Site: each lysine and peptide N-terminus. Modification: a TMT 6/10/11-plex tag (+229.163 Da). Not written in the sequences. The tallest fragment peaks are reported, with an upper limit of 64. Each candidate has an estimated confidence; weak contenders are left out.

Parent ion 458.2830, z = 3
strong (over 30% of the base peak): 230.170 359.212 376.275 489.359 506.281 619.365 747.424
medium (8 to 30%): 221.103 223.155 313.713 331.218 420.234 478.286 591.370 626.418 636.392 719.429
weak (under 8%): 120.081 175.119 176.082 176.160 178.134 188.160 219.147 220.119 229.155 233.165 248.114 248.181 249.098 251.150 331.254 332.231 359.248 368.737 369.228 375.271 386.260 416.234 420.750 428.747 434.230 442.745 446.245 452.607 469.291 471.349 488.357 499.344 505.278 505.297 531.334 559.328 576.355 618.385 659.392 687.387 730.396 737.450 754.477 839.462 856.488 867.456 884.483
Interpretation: EFLQHIK (confident)
Calculated mass: 1371.8280 Da | Precursor mass error: -0.6 ppm | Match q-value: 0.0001
Peak annotations: 376.275 -> y1, 489.359 -> y2, 626.418 -> y3, 313.713 -> y3++, 754.477 -> y4, 359.212 -> b1, 506.281 -> b2, 619.365 -> b3, 747.424 -> b4, 884.483 -> b5, 442.745 -> b5++, 359.248 -> y1-NH3, 471.349 -> y2-H2O, 737.450 -> y4-NH3, 369.228 -> y4-NH3++, 730.396 -> b4-NH3, 867.456 -> b5-NH3, 434.230 -> b5-NH3++, 331.218 -> a1, 478.286 -> a2, 591.370 -> a3, 719.429 -> a4, 856.488 -> a5, 452.607 -> prec-NH3+++, 223.155 -> int. HI-CO, 251.150 -> int. HI, 120.081 -> Imm-F, 230.170 -> tag ion

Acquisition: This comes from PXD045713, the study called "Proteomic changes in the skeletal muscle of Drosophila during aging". Sample organism: Drosophila melanogaster. Experimental condition: run type: fraction series; strain: w1118; material: thorax (skeletal muscle), male; mixed conditions: age 1 week and 8 weeks; fraction: 6. Proteins were digested with trypsin. Instrument: Orbitrap Fusion, HCD.